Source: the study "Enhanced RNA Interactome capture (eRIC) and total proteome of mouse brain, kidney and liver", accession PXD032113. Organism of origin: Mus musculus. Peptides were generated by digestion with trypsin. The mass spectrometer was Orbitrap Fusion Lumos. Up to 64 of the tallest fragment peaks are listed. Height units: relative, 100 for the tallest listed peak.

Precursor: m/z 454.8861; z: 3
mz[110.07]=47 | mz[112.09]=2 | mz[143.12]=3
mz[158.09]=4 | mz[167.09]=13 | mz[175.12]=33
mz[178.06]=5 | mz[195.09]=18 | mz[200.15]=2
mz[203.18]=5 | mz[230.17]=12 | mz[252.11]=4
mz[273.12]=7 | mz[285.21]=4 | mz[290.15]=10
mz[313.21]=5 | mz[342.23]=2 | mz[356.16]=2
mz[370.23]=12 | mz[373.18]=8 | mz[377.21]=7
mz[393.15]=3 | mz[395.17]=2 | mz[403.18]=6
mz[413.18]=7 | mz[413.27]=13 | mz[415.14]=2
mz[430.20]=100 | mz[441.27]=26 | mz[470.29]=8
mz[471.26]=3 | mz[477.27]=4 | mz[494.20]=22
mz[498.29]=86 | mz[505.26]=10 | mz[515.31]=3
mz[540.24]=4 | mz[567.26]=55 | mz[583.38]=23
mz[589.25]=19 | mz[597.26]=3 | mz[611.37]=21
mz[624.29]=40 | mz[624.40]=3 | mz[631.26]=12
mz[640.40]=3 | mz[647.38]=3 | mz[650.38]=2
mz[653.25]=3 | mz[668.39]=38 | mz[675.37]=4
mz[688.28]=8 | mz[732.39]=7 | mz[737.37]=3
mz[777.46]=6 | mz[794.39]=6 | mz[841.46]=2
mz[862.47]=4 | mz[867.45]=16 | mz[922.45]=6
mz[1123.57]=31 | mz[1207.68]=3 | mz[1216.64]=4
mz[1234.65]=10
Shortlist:
- [TMT6plex]-M[Oxidation]GAGLGHGM[Oxidation]DR (prob. 99%)
Modified residues: a TMT 6/10/11-plex tag on the N-terminus, oxidation on M1 and oxidation on M9 | Chemical formula: C51[13C]4H92N17[15N]O18S2 | Error: -1.3 ppm | Explained intensity: 71% | Bonds covered: 7 of 10 | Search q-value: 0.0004 | Species: Mus musculus | Precursor neutral mass: 1361.636 Da
Annotated peaks: imm(H) (110.07); imm(R-17) (112.09); y1-17 (158.09); y1 (175.12); whole tag (230.17); GHG internal (252.11); y2-17 (273.12); y2 (290.15); b2-64 (370.23); y3-64 (373.18); b1 (377.21); y4-64 (430.20); b3-64 (441.27); a3 (477.27); y4 (494.20); b4-64 (498.29); b3 (505.26); y5-64 (567.26); b5-64 (611.37); y6-64 (624.29); y5 (631.26); a5 (647.38); b6-64 (668.39); b5 (675.37); y6 (688.28); b6 (732.39); y7-64 (737.37); y8-64 (794.39); b8-64 (862.47); y10-64 (922.45)